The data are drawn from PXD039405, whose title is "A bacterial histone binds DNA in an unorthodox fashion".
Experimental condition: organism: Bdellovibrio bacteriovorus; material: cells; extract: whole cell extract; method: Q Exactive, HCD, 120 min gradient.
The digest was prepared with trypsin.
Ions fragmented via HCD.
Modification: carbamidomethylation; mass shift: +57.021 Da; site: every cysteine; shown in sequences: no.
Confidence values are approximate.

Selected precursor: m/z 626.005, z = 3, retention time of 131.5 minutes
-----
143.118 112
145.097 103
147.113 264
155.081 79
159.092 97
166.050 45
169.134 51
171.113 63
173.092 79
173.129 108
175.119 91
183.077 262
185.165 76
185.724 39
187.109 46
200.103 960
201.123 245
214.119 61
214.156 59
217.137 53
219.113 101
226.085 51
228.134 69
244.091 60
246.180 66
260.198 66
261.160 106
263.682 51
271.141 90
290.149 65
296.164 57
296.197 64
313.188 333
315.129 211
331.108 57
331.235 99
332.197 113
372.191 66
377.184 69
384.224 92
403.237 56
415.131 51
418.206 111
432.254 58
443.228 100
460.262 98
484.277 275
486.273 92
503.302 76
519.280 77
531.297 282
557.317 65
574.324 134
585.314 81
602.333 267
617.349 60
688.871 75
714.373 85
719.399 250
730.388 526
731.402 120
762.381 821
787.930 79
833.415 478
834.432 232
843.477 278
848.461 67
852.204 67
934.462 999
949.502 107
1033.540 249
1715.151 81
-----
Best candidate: AQLFAAQLVTAGMNEALK
Confidence: 99%
Modified residues: none | Chemical formula: C83H138N22O25S | Theoretical neutral mass: 1874.9924 Da | Explained intensity: 72% | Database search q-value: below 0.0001 | Protein match: SAM-dependent methyltransferase (B9G79_02965, A0A1Z3N556) | Position in protein: 128-145 | Protein's organism: Bdellovibrio bacteriovorus | Order not shown by the fragments: A1-Q2, G12-M13, N14-E15
Identified fragments: 145.097 [internal TA-CO]; 147.113 [y1]; 155.081 [internal TA-H2O]; 173.092 [internal TA]; 173.129 [internal VT-CO]; 183.077 [b2-NH3]; 200.103 [b2]; 201.123 [internal VT]; 219.113 [internal FA]; 226.085 [internal NE-H2O]; 244.091 [internal NE]; 260.198 [y2]; 261.160 [internal LF]; 271.141 [internal AAQ]; 290.149 [internal FAA]; 296.164 [b3-NH3]; 313.188 [b3]; 315.129 [internal NEA]; 331.235 [y3]; 332.197 [internal LFA]; 384.224 [internal AAQL]; 403.237 [internal LFAA]; 418.206 [internal FAAQ]; 443.228 [b4-NH3]; 460.262 [b4]; 503.302 [a5]; 531.297 [b5]; 574.324 [y5]; 585.314 [b6-NH3]; 602.333 [b6]; 730.388 [b7]; 762.381 [y7]; 833.415 [y8]; 843.477 [b8]; 934.462 [y9]; 1033.540 [y10]